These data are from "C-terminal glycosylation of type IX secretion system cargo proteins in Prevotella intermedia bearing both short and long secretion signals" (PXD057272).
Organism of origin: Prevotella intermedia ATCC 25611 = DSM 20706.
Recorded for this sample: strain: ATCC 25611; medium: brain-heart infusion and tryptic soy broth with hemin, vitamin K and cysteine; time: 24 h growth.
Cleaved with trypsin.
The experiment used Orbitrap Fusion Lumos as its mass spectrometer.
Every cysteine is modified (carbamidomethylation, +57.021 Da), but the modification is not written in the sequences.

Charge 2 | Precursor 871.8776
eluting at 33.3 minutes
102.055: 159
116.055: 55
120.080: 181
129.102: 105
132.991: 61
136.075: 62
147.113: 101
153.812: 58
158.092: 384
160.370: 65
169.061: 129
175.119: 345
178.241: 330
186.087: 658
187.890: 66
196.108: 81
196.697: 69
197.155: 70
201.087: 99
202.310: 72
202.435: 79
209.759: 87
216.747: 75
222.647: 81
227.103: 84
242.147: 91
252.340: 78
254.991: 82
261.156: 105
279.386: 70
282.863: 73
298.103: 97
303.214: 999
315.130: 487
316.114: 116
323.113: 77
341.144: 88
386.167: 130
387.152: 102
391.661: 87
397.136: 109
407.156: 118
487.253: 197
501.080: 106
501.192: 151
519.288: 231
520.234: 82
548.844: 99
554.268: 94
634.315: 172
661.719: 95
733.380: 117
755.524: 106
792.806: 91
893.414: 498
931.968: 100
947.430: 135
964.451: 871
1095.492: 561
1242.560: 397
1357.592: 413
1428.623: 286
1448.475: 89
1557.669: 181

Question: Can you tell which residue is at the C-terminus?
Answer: Arginine (R)

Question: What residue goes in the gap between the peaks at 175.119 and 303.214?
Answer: The gap amounts to 128.095; the matching residue is lysine (K) at residue mass 128.095.

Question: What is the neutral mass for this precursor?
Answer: That works out to 1741.741 Da: (m/z − 1.00728) × 2.

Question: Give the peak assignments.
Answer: 175.119 [y1], 303.214 [y2], 519.288 [y4], 634.315 [y5], 733.380 [y6], 893.414 [y7], 964.451 [y8], 1095.492 [y9], 1242.560 [y10], 1357.592 [y11], 1428.623 [y12], 1557.669 [y13], 186.087 [b2], 315.130 [b3], 386.167 [b4], 501.192 [b5], 947.430 [y8-NH3], 169.061 [b2-NH3], 298.103 [b3-NH3], 158.092 [a2], 201.087 [int(AE)], 316.114 [int(EAD)], 387.152 [int(AEAD)], 102.055 [imm. E], 120.080 [imm. F]

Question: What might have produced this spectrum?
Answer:
1. NAEADFMACVDTDKR	0.99

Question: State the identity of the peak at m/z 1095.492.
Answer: m/z 1095.492 represents y9, namely the last 9 residues (MACVDTDKR), charge 1+.

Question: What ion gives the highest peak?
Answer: m/z 303.214, ion y2, the last 2 residues (KR), charge 1+.

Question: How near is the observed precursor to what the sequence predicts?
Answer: Theoretical m/z = 871.8773, thus error = +0.4 ppm.